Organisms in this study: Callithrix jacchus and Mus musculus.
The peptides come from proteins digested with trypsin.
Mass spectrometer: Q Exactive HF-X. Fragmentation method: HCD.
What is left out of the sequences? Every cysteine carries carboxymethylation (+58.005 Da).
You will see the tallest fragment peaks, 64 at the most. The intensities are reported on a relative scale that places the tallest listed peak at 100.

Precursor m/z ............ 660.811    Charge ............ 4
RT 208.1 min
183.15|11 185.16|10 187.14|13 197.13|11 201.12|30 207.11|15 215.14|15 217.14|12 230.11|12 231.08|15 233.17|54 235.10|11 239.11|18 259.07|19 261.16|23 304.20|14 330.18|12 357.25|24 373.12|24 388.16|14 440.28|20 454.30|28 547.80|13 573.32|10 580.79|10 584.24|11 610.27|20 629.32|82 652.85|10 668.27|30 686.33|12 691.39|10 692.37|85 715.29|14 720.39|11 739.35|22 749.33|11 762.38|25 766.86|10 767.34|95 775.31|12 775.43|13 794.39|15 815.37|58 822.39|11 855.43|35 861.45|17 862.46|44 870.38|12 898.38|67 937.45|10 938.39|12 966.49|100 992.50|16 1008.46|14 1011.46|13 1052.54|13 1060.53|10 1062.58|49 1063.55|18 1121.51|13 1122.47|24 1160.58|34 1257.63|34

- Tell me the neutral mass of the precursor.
  Applying (m/z − 1.00728) × 4 yields 2639.215 Da.

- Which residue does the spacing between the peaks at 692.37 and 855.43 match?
  The gap equals 163.06 and corresponds to tyrosine (Y), which has a residue mass of 163.06.

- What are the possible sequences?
  - THEGWGVMLPCNPPAHYPGLSYR (99%)

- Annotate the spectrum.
  201.12 = LS internal; 231.08 = PC-CO internal; 239.11 = b2; 259.07 = PC internal; 373.12 = PCN internal; 580.79 = y10++; 629.32 = y11++; 668.27 = b6; 692.37 = y6; 739.35 = a7; 749.33 = b7-H2O; 766.86 = y13++; 767.34 = b7; 815.37 = y14++; 855.43 = y7; 898.38 = b8; 937.45 = y16++; 992.50 = y8; 1011.46 = b9; 1160.58 = y10; 1257.63 = y11

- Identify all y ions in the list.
  y6, y7, y8, y10, y11, y13, y14 and y16.

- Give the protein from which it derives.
  Contactin-2 (Cntn2, Q61330, Mus musculus), residues 147 to 169; it is shared, with other genes numbering 1.

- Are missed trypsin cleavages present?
  Count: 0.

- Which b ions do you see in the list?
  b2, b6, b7, b8 and b9.